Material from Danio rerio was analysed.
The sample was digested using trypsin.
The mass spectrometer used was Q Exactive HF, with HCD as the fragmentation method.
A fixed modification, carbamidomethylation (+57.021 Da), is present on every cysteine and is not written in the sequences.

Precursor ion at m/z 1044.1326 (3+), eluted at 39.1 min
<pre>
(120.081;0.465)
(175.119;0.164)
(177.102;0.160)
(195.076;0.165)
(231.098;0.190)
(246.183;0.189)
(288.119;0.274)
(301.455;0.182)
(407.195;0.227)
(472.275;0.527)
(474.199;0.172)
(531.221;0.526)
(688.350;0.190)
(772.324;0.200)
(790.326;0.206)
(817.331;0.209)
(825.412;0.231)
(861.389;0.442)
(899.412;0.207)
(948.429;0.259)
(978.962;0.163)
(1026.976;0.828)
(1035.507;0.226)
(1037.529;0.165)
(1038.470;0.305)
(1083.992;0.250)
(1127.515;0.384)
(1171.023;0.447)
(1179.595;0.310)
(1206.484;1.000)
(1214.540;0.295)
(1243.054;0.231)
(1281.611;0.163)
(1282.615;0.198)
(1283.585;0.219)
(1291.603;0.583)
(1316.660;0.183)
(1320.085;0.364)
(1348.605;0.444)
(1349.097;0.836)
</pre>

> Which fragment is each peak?
246.183 y2, 472.275 y4, 688.350 y6, 825.412 y7, 1179.595 y11, 1316.660 y12, 1026.976 y18^2, 1083.992 y19^2, 1127.515 y20^2, 1171.023 y21^2, 1214.540 y22^2, 1243.054 y23^2, 1291.603 y24^2, 1320.085 y25^2, 1348.605 y26^2, 948.429 y27^3, 231.098 b2, 288.119 b3, 790.326 b9, 474.199 b5-H2O, 531.221 b6-H2O, 772.324 b9-H2O, 1038.470 prec-NH3^3, 120.081 immonium F, 1349.097 y26^2+i

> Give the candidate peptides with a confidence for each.
ETGFGGPGSSSNPCSQTYHGPSIHSEPEVK - 0.99